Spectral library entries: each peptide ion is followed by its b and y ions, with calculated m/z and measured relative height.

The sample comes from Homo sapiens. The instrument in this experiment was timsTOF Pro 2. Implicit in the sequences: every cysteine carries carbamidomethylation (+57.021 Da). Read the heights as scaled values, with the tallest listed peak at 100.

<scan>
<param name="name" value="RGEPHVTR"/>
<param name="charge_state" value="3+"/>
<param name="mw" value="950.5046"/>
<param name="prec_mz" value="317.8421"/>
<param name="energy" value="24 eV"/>
<masses>276.167 289.146 343.172 375.235 398.209 440.225 512.294 577.284 609.347</masses>
<heights>22 37 26 100 10 49 41 19 19</heights>
<assignment>"y2" "b5++" "b3" "y3" "y7++" "b4" "y4" "b5" "y5"</assignment>
</scan>

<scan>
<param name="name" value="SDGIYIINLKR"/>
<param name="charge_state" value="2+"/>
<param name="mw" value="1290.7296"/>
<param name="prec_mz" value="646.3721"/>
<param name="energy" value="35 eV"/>
<masses>203.066 260.088 373.172 416.298 530.341 536.235 643.425 649.319 756.509 919.572 989.530 1032.656 1089.678 1204.705</masses>
<heights>2 20 23 21 57 20 100 11 52 94 5 6 19 8</heights>
<assignment>"b2" "b3" "b4" "y3" "y4" "b5" "y5" "b6" "y6" "y7" "b9" "y8" "y9" "y10"</assignment>
</scan>

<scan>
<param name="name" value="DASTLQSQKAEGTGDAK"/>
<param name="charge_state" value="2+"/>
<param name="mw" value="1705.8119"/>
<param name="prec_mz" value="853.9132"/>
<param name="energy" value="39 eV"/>
<masses>390.198 488.235 491.246 548.267 616.294 677.310 876.442 1004.501 1091.533 1159.559 1317.628 1489.677</masses>
<heights>91 59 30 71 86 36 15 100 44 70 38 38</heights>
<assignment>"y4" "b5" "y5" "y6" "b6" "y7" "y9" "y10" "y11" "b11" "b13" "b15"</assignment>
</scan>

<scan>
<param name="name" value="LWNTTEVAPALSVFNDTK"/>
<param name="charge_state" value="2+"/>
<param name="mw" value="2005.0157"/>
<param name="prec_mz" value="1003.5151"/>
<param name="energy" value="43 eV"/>
<masses>300.171 414.214 477.230 515.261 616.309 624.299 723.367 745.352 810.399 844.420 915.457 923.483 994.520 1083.547 1091.573 1162.610 1196.631 1261.679 1390.721 1491.769 1592.817</masses>
<heights>31 43 36 31 100 11 79 61 50 11 44 11 24 44 64 71 23 57 11 41 36</heights>
<assignment>"b2" "b3" "y4" "b4" "b5" "y5" "y6" "b6" "y7" "b7" "b8" "y8" "y9" "b10" "y10" "y11" "b11" "y12" "y13" "y14" "y15"</assignment>
</scan>